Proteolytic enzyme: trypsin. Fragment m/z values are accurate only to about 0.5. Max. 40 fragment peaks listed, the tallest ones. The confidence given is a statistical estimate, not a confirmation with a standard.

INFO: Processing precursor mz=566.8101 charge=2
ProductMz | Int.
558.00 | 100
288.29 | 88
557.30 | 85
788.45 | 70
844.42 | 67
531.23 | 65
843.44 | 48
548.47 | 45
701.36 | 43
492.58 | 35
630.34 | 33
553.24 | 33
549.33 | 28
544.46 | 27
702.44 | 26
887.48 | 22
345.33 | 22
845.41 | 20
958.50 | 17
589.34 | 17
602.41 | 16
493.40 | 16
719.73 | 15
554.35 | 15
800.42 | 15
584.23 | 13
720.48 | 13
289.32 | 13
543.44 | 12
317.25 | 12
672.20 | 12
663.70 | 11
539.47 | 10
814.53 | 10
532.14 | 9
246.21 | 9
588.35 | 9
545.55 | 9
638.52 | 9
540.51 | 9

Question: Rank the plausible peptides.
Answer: SSGLSAVWVAR (confident, 99%)

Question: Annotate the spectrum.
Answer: 558.00 prec-H2O(2+) | 788.45 y7 | 531.23 y4 | 701.36 y6 | 630.34 y5 | 887.48 b9 | 345.33 y3 or b4 | 958.50 y9 or b10 | 602.41 b7 | 584.23 b7-H2O | 317.25 a4 | 532.14 y4 13C | 246.21 y2

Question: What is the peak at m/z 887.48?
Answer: Ion b9 is the peak at m/z 887.48: the first 9 residues (SSGLSAVWV), charge 1+.

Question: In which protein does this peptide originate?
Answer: Coatomer subunit alpha (A0A8W8N1H7), residues 425 to 435 (not unique: other genes encoding it, 3).

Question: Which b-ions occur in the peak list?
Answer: b7 and b9.

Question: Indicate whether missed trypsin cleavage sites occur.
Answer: No, none.